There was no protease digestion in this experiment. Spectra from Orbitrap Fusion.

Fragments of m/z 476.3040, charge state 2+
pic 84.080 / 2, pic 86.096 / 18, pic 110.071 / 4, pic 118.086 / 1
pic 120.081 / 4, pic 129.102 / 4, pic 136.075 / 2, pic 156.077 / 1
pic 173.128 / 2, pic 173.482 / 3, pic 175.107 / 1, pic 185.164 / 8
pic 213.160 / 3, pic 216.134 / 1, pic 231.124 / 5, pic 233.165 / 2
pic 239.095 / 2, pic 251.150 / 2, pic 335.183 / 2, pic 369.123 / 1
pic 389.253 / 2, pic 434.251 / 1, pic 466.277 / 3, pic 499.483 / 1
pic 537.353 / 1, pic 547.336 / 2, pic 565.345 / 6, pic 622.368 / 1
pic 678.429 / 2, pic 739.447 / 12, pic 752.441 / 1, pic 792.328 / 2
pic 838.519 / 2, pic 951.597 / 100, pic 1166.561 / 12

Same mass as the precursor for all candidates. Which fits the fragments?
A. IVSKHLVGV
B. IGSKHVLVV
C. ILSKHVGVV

A fits best. Match counts for b and y ions: 8 for A, 3 for B and 3 for C.

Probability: 99%
Ions assigned:
- 84.08: Imm-K-NH3
- 86.10: Imm-L/I
- 110.07: Imm-H
- 118.09: y1
- 175.11: y2
- 185.16: a2
- 213.16: b2
- 389.25: b7(2+)
- 466.28: internal SKHL
- 537.35: a5
- 547.34: b5-H2O
- 565.35: b5
- 678.43: b6
- 739.45: y7
- 838.52: y8
- 951.60: precursor